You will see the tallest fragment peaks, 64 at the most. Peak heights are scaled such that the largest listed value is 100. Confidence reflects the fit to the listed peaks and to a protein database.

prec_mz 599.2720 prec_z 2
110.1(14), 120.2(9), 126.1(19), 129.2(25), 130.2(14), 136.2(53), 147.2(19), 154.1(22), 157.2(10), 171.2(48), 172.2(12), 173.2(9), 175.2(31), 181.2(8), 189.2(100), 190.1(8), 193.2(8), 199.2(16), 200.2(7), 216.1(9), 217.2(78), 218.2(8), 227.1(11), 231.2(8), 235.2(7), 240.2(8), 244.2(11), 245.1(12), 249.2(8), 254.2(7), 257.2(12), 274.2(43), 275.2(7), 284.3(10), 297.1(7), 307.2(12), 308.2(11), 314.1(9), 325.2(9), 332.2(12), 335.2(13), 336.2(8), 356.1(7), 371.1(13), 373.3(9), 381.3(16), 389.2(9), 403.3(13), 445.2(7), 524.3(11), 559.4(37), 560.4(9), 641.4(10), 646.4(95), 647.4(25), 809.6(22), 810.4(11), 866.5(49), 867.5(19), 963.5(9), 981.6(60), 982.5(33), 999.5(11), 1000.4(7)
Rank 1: SEDGYSGVEVR - secure
Monoisotopic mass: 1196.5309 Da | Mass error: -1.3 ppm | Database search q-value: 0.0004 | From protein: 40S ribosomal protein S3 (551330, A0A7M7TFN6) | Organism: Apis mellifera | Termini: one end was not made by the enzyme | Stretches of unproven order: S1-E2, G7-V8
Marked peaks: 189.2 = a2; 646.4 = y6; 217.2 = b2; 981.6 = y9; 136.2 = Y immonium; 866.5 = y8; 274.2 = y2; 559.4 = y5; 982.5 = y9 13C; 175.2 = y1; 647.4 = y6 13C; 809.6 = y7; 867.5 = y8 13C; 199.2 = b2-18; 403.3 = y3; 371.1 = b4-18; 332.2 = b3; 524.3 = a5; 810.4 = y7 13C; 157.2 = y1-18; 560.4 = y5 13C; 314.1 = b3-18; 389.2 = b4

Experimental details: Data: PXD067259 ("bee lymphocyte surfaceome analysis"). Sample from Apis mellifera. Cleavage enzyme: trypsin. Fragmentation by HCD; spectra measured on Orbitrap Exploris 240. Fragment tolerance: 0.5 m/z.